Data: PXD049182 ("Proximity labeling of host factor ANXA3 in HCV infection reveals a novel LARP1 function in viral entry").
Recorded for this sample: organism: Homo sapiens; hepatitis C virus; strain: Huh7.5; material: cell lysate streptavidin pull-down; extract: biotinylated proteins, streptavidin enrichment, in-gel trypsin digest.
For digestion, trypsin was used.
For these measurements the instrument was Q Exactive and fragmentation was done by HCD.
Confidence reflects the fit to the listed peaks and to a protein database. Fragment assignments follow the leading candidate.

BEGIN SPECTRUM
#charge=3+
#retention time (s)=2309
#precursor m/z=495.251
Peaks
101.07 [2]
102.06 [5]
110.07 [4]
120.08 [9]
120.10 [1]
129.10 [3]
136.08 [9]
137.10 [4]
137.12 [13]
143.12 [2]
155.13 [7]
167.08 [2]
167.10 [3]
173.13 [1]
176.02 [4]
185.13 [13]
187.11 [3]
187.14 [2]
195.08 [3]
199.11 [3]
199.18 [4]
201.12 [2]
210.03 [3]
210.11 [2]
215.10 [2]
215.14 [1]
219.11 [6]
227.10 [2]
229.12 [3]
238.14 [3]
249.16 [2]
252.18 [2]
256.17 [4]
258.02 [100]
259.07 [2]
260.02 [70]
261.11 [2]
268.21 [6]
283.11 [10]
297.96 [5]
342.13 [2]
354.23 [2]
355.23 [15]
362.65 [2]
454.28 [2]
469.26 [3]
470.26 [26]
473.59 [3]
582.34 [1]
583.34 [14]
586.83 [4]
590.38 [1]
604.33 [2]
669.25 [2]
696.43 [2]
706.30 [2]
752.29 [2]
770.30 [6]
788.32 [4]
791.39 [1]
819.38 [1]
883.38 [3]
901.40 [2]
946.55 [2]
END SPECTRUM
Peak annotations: a1 (102.06), y1 (185.13), y2 (256.17), b2-H2O (259.07), y3 (355.23), y4 (470.26), y5 (583.34), y10^2 (604.33), b5-H2O (669.25), y6 (696.43), b6-H2O (770.30), b6 (788.32), b7-H2O (883.38), b7 (901.40)
Top candidate: EM[Oxidation]DR[Label:13C(6)15N(4)]ETLIDVAR[Label:13C(6)15N(4)]
Estimated probability: 0.99
Molecular formula: C47[13C]12H102N10[15N]8O23S; Bonds covered: 7 of 11; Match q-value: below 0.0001; Protein: T-complex protein 1 subunit zeta (CCT6A, P40227); Location: 142-153; Neutral mass: 1482.731 Da; Residues whose order the peaks leave open: E1-M2, D3-T6